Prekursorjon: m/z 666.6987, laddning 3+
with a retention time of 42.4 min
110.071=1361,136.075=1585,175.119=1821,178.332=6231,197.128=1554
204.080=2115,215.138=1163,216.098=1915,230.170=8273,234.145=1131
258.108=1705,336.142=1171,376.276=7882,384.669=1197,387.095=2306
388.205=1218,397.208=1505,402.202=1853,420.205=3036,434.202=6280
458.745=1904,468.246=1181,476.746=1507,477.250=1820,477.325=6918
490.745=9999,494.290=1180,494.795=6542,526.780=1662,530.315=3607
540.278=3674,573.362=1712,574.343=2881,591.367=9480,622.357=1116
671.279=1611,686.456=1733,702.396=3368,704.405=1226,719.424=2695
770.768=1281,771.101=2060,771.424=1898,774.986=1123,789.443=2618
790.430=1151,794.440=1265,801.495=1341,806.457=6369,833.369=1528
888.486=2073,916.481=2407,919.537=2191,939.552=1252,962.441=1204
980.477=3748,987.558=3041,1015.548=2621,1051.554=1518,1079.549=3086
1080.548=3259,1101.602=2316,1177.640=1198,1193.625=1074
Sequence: (ac)-M(ox)MGHRPVLVLSQNTK(tmt), uncertain, 55% or (ac)-MM(ox)GHRPVLVLSQNTK(tmt), uncertain, 45%
Positional isomers that this scan does not fully resolve.
Taxon: Homo sapiens
Peaks accounted for for the leading candidate:
* 110.071 = H immonium
* 197.128 = int(PV)
* 216.098 = int(SQ)
* 230.170 = intact tag
* 336.142 = b_5^2
* 376.276 = y_1
* 384.669 = b_6^2
* 434.202 = b_7^2
* 477.325 = y_2
* 490.745 = b_8^2
* 540.278 = b_9^2
* 573.362 = y_3-H2O
* 574.343 = y_3-NH3
* 591.367 = y_3
* 671.279 = b_5
* 702.396 = y_4-NH3
* 719.424 = y_4
* 806.457 = y_5
* 916.481 = b_8-CH4SO
* 919.537 = y_6
* 980.477 = b_8
* 1015.548 = b_9-CH4SO
* 1051.554 = a_9
* 1079.549 = b_9
* 1080.548 = b_9 13C

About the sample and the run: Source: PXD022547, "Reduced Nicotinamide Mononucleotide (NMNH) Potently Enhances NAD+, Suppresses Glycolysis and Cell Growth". Sampled organism(s): Homo sapiens. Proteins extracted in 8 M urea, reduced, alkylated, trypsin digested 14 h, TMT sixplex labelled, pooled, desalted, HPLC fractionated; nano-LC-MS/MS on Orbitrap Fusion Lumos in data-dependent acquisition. Sample conditions: material: cultured cells. Proteins were digested with trypsin. Instrument: Orbitrap Fusion Lumos, HCD.